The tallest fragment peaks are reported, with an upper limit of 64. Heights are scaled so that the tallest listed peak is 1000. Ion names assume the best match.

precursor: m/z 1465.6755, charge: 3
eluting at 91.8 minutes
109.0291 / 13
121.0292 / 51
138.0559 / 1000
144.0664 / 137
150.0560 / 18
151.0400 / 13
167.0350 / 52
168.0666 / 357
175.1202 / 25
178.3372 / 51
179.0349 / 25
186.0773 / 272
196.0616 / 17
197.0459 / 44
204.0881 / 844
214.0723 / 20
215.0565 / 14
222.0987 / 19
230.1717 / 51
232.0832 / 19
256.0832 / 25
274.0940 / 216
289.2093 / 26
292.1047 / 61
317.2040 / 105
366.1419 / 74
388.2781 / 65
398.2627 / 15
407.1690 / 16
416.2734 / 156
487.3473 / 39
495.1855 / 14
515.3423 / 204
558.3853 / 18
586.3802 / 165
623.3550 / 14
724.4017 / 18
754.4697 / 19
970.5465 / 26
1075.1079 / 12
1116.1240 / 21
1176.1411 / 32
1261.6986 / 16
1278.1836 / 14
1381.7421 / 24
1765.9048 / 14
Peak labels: nothing assigned
Peptide matches: no reliable match

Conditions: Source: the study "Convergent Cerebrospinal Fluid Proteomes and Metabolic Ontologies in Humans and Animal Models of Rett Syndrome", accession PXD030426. Species listed for the study: Homo sapiens and Rattus norvegicus. Tissue lysed in 8 M urea Tris buffer with protease and phosphatase inhibitors, trypsin digested overnight, TMT labelled and pooled; analysed on Orbitrap Fusion Lumos. The digestion used trypsin. Acquisition details: instrument Orbitrap Fusion Lumos, fragmentation HCD.